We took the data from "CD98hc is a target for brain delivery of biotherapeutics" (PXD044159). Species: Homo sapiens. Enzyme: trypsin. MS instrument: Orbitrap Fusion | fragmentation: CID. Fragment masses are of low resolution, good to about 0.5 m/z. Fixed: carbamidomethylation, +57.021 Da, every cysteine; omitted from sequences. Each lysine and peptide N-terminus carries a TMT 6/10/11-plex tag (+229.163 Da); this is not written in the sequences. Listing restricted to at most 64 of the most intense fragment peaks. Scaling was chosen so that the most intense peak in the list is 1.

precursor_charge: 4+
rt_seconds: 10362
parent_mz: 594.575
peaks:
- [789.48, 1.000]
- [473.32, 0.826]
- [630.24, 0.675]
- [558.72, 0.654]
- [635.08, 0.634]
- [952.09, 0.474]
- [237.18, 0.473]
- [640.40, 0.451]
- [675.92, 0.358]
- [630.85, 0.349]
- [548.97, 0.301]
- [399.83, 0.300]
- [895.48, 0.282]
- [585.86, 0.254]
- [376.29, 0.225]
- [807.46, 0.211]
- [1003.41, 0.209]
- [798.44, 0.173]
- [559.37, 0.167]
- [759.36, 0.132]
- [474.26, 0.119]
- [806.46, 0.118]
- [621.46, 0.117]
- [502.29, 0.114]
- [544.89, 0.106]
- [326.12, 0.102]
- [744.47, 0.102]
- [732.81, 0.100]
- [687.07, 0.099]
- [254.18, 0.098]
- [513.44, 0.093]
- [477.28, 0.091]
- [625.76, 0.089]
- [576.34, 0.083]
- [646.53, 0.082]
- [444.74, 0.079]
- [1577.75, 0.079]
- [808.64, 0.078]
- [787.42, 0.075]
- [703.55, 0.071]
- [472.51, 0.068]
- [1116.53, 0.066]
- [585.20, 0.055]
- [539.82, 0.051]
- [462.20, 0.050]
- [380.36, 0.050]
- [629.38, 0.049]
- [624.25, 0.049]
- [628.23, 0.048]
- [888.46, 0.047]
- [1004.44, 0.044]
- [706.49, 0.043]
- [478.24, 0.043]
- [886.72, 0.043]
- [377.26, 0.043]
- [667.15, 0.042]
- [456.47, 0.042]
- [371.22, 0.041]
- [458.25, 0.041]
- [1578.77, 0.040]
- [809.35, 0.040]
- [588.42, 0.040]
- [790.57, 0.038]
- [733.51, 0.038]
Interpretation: AEESIEDIYANIPDLPK
ID confidence: confident, 99%
Not ruled out: none close
Formula: C101[13C]8H173N21[15N]2O35
Calculated monoisotopic mass: 2374.2674 Da
Explained intensity: 70%
Cleavages seen: 11 of 16
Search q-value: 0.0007
From protein: Palmdelphin (PALMD, Q9NP74)
Protein positions: 132-148
Precursor neutral mass: 2374.271 Da
Explained peaks: {"237.18": "y(2)^2", "376.29": "y(1)", "377.26": "y(1)+i", "399.83": "y(5)^2", "444.74": "b(6)^2", "473.32": "y(2)", "474.26": "y(2)+i", "502.29": "b(7)^2", "513.44": "y(7)^2", "539.82": "y(8)-18^2", "548.97": "y(8)^2", "558.72": "b(8)^2", "621.46": "y(9)-18^2", "628.23": "b(4)-18", "630.24": "y(9)^2", "640.40": "b(9)^2", "675.92": "b(10)^2", "687.07": "y(10)^2", "732.81": "b(11)^2", "744.47": "y(11)^2", "759.36": "b(5)", "789.48": "b(12)^2", "798.44": "y(5)", "888.46": "b(6)", "895.48": "b(14)^2", "952.09": "b(15)^2", "1003.41": "b(7)", "1004.44": "b(7)+i", "1116.53": "b(8)", "1577.75": "b(12)", "1578.77": "b(12)+i"}